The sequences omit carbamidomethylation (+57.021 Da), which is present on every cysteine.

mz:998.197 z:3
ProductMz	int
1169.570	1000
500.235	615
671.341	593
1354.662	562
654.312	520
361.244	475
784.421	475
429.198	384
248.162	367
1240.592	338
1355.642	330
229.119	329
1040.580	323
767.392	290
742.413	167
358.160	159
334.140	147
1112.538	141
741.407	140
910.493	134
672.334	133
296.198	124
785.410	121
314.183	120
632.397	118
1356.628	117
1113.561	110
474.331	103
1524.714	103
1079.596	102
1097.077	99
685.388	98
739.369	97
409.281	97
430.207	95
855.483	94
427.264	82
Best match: DLEAAK[Carbamyl]IPVVLFEGINAGDSDYSAIITK
Estimated confidence: 0.90
Modifications: carbamylation on K6 | Bond coverage: 16 of 27
Fragment matches: b2 = 229.119; y2 = 248.162; int. PVV = 296.198; int. AAK[Carbamyl] = 314.183; int. FEG = 334.140; b3 = 358.160; y3 = 361.244; int. IPVV = 409.281; int. AAK[Carbamyl]I = 427.264; b4 = 429.198; y4 = 474.331; b5 = 500.235; y6 = 632.397; b6-17 = 654.312; b6 = 671.341; int. PVVLFE = 685.388; b7-17 = 767.392; b7 = 784.421; y8 = 910.493; b10 = 1079.596; y10 = 1112.538; y11 = 1169.570; y12 = 1240.592; y13 = 1354.662

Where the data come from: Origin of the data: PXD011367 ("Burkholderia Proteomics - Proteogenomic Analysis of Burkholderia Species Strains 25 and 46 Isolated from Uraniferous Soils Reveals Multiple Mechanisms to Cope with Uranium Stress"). The sample was obtained from Burkholderia sp. H5.7(2011). Digestion: trypsin. Spectrometer: Q Exactive.